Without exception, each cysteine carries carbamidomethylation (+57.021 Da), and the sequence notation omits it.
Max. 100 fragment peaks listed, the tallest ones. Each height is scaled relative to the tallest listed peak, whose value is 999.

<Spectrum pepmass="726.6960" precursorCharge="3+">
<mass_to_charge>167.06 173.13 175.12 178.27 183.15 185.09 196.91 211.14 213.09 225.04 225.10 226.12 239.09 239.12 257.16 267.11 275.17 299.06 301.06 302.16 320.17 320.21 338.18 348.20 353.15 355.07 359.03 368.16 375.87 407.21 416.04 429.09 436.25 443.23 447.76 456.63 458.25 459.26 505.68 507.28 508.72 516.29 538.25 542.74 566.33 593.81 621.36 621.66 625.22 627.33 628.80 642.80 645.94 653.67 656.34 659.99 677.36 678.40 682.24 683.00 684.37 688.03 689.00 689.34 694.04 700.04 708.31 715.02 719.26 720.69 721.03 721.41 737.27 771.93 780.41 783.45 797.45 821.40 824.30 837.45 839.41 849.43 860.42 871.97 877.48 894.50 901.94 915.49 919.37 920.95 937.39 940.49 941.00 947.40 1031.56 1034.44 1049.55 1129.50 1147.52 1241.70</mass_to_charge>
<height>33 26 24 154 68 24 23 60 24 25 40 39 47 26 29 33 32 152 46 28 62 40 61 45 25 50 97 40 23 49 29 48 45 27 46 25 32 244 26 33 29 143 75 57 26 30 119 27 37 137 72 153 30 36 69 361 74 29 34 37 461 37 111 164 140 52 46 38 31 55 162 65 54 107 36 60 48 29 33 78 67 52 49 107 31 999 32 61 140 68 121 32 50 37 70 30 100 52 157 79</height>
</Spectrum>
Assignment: ISHS(ph)MTSLPLHPLPQPSQK (98%)
Modifications: phosphorylation on S4 | Formula: C93H153N26O30PS | Calculated mass: 2177.0704 Da | Error: -2.0 ppm | Explained intensity: 70% | Bond coverage: 15 of 18 | Neutral mass: 2177.066 Da | Residues the ladder does not order: P14-Q15, P16-S17, Q18-K19
Fragment assignments: 173.13: a2+; 183.15: internal LP-CO; 185.09: internal PS; 211.14: internal LP; 225.10: internal SH; 226.12: internal PQ; 257.16: y2-H2O+; 275.17: y2+; 320.17: b3-H2O+; 338.18: b3+; 348.20: internal PLH; 407.21: b4-H3PO4+; 436.25: internal PLPQ; 447.76: y8++; 459.26: y4+; 507.28: y9-H2O++; 508.72: b9-H2O++; 516.29: y9++; 538.25: b5-H3PO4+; 593.81: b11-H3PO4++; 621.36: y11++; 642.80: b11++; 659.99: y17+++; 684.37: y6+; 689.00: y18+++; 689.34: y18+++ isotope; 694.04: p-H3PO4+++; 719.26: b6-H2O+; 720.69: p-H2O+++; 721.03: p-NH3+++; 721.41: y13++; 737.27: b6+; 771.93: y14++; 797.45: y7+; 824.30: b7+; 837.45: y15++; 839.41: b8-H3PO4+; 860.42: b15++; 871.97: y16-H3PO4++; 877.48: y8-NH3+; 894.50: y8+; 919.37: b8-H2O+; 920.95: y16++; 937.39: b8+; 1031.56: y9+; 1034.44: b9+; 1049.55: b10-H3PO4+; 1129.50: b10-H2O+; 1147.52: b10+; 1241.70: y11+

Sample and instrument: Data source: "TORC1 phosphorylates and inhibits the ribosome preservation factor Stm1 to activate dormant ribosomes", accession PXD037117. Species in the dataset: Saccharomyces cerevisiae and Homo sapiens. The sample: extract: phosphopeptides (Fe(III)-IMAC enrichment). MS instrument: Orbitrap Fusion Lumos.